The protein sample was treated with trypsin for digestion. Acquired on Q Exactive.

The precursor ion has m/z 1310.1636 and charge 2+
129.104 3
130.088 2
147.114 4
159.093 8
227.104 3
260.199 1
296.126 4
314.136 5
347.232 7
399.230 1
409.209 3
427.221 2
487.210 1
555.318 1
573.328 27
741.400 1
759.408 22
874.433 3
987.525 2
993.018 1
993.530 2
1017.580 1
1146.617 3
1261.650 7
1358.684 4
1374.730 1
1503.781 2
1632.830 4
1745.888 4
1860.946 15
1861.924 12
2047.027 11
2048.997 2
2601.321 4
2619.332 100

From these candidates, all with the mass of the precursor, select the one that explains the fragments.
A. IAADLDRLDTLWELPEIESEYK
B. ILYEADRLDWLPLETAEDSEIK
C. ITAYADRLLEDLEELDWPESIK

The answer is C.

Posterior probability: 99%
Fragment assignments:
mz,ion
147.114,y1
260.199,y2
347.232,y3
573.328,y5
759.408,y6
874.433,y7
987.525,y8
1358.684,y11
993.018,y16^2+
1017.580,b9
1146.617,b10
1261.650,b11
1374.730,b12
1503.781,b13
1632.830,b14
1745.888,b15
1860.946,b16
2047.027,b17
129.104,y1-18
130.088,y1-17
555.318,y5-18
741.400,y6-18
2619.332,prec
227.104,PE internal
296.126,PES-18 internal
314.136,PES internal
427.221,PESI internal
487.210,EDLE internal
159.093,imm(W)